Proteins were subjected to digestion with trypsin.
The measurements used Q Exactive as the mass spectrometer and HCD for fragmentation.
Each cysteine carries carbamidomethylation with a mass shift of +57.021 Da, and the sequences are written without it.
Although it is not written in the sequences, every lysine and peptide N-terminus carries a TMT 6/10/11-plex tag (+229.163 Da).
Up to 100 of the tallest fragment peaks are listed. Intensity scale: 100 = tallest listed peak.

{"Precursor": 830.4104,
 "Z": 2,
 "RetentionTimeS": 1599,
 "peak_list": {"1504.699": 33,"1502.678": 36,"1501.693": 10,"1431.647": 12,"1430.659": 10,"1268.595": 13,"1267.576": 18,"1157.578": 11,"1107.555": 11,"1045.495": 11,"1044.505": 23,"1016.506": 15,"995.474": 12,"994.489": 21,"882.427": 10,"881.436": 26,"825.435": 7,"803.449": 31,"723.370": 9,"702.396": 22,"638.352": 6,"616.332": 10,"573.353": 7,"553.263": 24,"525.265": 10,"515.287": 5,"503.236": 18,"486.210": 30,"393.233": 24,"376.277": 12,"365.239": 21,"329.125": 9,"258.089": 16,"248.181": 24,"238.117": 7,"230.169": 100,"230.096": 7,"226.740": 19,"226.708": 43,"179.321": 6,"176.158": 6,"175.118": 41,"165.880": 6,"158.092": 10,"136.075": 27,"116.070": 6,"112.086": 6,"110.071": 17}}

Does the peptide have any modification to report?
No, none.

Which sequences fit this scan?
{"YCLGTGYLPCAR": 0.99}

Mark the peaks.
R-NH3 immonium at 112.086 | Y immonium at 136.075 | y1-NH3 at 158.092 | y1 at 175.118 | whole tag at 230.169 | internal PCA at 329.125 | a1 at 365.239 | b1 at 393.233 | y4-NH3 at 486.210 | y4 at 503.236 | a2 at 525.265 | b2 at 553.263 | y5 at 616.332 | a3 at 638.352 | b4 at 723.370 | b6 at 881.436 | b6 iso1 at 882.427 | y9 at 994.489 | a7 at 1016.506 | b7 at 1044.505 | b7 iso1 at 1045.495 | y10 at 1107.555 | b8 at 1157.578 | y11 at 1267.576 | y11 iso1 at 1268.595

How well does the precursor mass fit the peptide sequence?
The expected m/z is 830.4129, making the error -3.0 ppm.

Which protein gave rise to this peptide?
Protein ORANGE-LIKE, chloroplastic (ORLIKE, Q8VYD8), residues 240 to 251 (not unique: other genes encoding it, 3).

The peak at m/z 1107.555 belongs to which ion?
m/z 1107.555: y10, the last 10 residues (LGTGYLPCAR), charge 1+.